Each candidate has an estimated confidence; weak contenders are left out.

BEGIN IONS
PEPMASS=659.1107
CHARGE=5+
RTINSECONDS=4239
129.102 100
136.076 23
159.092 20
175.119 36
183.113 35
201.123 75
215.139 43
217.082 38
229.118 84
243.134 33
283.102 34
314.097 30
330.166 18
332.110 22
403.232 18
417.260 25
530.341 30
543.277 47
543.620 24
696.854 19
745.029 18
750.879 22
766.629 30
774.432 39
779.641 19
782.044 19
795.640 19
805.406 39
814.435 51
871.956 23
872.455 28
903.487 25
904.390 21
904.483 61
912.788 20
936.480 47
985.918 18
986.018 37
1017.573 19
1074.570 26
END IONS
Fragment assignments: 175.119 -> y1 +R, 417.260 -> y3 +NK, 530.341 -> y4 +I, 543.277 -> y12^3, 229.118 -> b2 +LD, 805.406 -> y12-18^2, 201.123 -> a2, 314.097 -> int. DSE-18, 330.166 -> int. SEL, 332.110 -> int. DSE, 136.076 -> Imm-Y
Peptide: LDSELKNMQDM(ox)VEDYRNKYEDEINKR (30%); or LDSELKNM(ox)QDMVEDYRNKYEDEINKR (25%)
These differ only in where the modification sits.

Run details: The sample under study is from Homo sapiens. Sample details: clinical group: histologically normal; time: adult; material: lung; extract: SDS-PAGE gel protein fractionation; method: gel fractionation, LTQ Orbitrap Elite; fraction: 23. Protease used: trypsin. These are HCD spectra.